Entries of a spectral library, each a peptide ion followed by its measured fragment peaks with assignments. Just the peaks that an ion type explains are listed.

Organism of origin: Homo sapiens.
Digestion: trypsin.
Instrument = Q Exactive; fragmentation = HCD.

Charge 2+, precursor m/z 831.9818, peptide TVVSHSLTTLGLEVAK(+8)
110.072;511[Imm-H] 137.116;202[y1-H2O] 155.127;512[y1] 171.113;183[LG internal]
173.129;669[a2] 187.107;147[VS internal] 201.123;999[b2] 225.100;218[SH internal]
226.165;639[y2] 300.157;150[GLE internal] 454.269;230[y4] 539.801;157[b11-H2O(2+)]
611.314;217[b6] 624.380;242[y6] 629.870;159[y12-H2O(2+)] 638.872;431[y12(2+)]
682.391;293[y13(2+)] 682.889;388[y13(2+) isotope] 706.384;177[b7-H2O] 731.918;572[y14(2+)]
822.966;210[p-H2O(2+)] 939.562;321[y9] 1021.572;201[b10-H2O] 1052.624;509[y10]
1096.588;292[b11] 1139.685;607[y11] 1276.719;264[y12] 1338.731;222[b13]
1363.763;295[y13] 1462.814;197[y14]
How sure: 99%

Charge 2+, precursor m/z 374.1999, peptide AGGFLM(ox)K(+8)
101.072;577[a2] 115.051;76[GG internal] 120.081;661[Imm-F] 129.066;839[b2]
137.117;323[y1-H2O] 155.127;195[y1] 177.102;295[GF-CO internal] 186.088;156[b3]
205.098;124[GF internal] 238.164;335[y2-CH4SO] 261.127;136[LM(ox) internal] 262.119;286[GGF internal]
281.662;107[y4(2+)] 284.151;72[y2-H2O] 302.163;702[y2] 318.181;173[GFL internal]
338.682;50[y6(2+)] 351.248;246[y3-CH4SO] 415.247;547[y3] 498.317;140[y4-CH4SO]
529.274;38[b6-CH4SO] 555.339;500[y5-CH4SO] 562.316;164[y4] 612.361;999[y6-CH4SO]
619.338;380[y5] 676.358;655[y6]
How sure: 99%

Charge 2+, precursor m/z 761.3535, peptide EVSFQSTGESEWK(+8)
101.071;182[Imm-Q] 102.056;83[a1] 120.081;719[Imm-F] 155.128;117[y1]
159.092;68[Imm-W] 201.124;999[a2] 207.113;408[SF-CO internal] 211.108;146[b2-H2O]
216.098;54[QS internal] 229.119;265[b2] 235.108;192[SF internal] 276.136;127[FQ internal]
298.141;333[b3-H2O] 316.150;135[b3] 341.207;331[y2] 363.166;140[y6-H2O(2+)]
445.209;109[b4-H2O] 470.249;54[y3] 521.239;104[y9-H2O(2+)] 557.285;255[y4]
686.328;78[y5] 743.346;331[y6] 844.394;305[y7] 913.417;51[y8-H2O]
931.429;837[y8] 1042.459;310[y9-NH3] 1059.484;242[y9] 1206.538;108[y10]
1207.540;108[y10 isotope] 1276.550;54[y11-NH3] 1293.585;376[y11]
How sure: 99%

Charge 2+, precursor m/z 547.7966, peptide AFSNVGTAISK
120.081;999[Imm-F] 129.102;99[y1-H2O] 130.087;76[y1-NH3] 147.114;164[y1]
191.119;671[a2] 202.083;122[SN internal] 212.104;60[GTA-H2O internal] 219.113;274[b2]
230.114;57[GTA internal] 234.146;215[y2] 301.154;56[SNV internal] 306.146;61[b3]
347.230;73[y3] 402.180;40[b4-H2O] 519.317;73[y5] 576.337;445[y6]
675.404;166[y7] 789.443;132[y8] 876.483;380[y9]
How sure: 99%

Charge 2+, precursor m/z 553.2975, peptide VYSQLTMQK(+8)
101.071;54[Imm-Q] 104.053;27[Imm-M] 136.076;999[Imm-Y] 137.117;57[y1-H2O]
155.127;64[y1] 216.098;100[SQ internal] 232.112;47[MQ-CO internal] 235.145;654[a2]
242.151;27[QL internal] 260.106;106[MQ internal] 263.139;135[b2] 265.177;54[y2-H2O]
266.159;67[y2-NH3] 283.186;85[y2] 311.170;27[SQL-H2O internal] 329.183;47[SQL internal]
361.152;33[TMQ internal] 414.229;121[y3] 430.230;60[SQLT internal] 494.755;33[y8-H2O(2+)]
515.274;133[y4] 544.785;33[p-NH3(2+)] 756.422;47[y6] 805.401;53[b7-H2O]
826.419;57[y7-NH3] 843.450;520[y7] 1006.517;130[y8]
How sure: 99%

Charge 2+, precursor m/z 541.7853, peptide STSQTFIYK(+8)
101.072;184[Imm-Q] 120.081;173[Imm-F] 136.076;905[Imm-Y] 137.117;226[y1-H2O]
155.128;409[y1] 161.093;999[a2] 171.077;393[b2-H2O] 189.088;601[b2]
258.109;151[b3-H2O] 299.136;163[TSQ-H2O internal] 317.147;128[TSQ internal] 318.191;673[y2]
362.208;106[TFI internal] 431.277;195[y3] 438.742;200[y7-H2O(2+)] 464.215;131[SQTF internal]
578.344;150[y4] 679.391;376[y5] 790.432;181[y6-NH3] 807.446;163[y6]
894.483;699[y7]
How sure: 99%